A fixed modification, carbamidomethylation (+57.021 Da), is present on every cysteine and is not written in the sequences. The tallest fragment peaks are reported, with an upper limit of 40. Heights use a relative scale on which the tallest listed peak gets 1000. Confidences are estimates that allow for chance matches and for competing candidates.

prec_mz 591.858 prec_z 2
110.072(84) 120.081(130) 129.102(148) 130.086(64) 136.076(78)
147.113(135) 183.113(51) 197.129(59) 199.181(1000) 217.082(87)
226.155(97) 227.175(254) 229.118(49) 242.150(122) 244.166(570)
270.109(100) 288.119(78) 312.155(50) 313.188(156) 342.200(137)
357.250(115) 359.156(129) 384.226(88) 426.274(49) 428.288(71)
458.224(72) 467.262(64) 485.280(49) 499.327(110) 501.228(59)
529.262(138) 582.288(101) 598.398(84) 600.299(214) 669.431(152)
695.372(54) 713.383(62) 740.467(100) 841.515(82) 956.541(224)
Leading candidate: LLDTAAVAALPK
P(correct): 99%
Also possible: none close
Modifications: none | Theoretical neutral mass: 1181.7020 Da | Matched intensity: 74% | Backbone bonds with an ion: 10 of 11 | Observed mass: 1181.701 Da | Order not fixed by the main ion series: none
Annotated peaks: a2 199.181, y2 244.166, b2 227.175, y10 956.541, AAVA internal 313.188, y7 669.431, y1-H2O 129.102, b3 342.200, y1 147.113, DTAA internal 359.156, AAV internal 242.150, y3 357.250, y5 499.327, y8 740.467, DTA-H2O internal 270.109, y2-H2O 226.155, DT internal 217.082, y6 598.398, y9 841.515, DTA internal 288.119, y4 428.288, y1-NH3 130.086, LD internal 229.118

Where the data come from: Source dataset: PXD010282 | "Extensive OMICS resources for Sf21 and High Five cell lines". Species listed for the study: Spodoptera frugiperda and Trichoplusia ni. Sample details: strain: Sf21; material: cells; extract: tryptic peptides, high pH reversed-phase prefractionated; method: MaxQuant Andromeda peak list, HCD FTMS. The peptides result from digestion with trypsin. Fragment peaks have been charge-reduced to 1+ wherever their charge could be determined.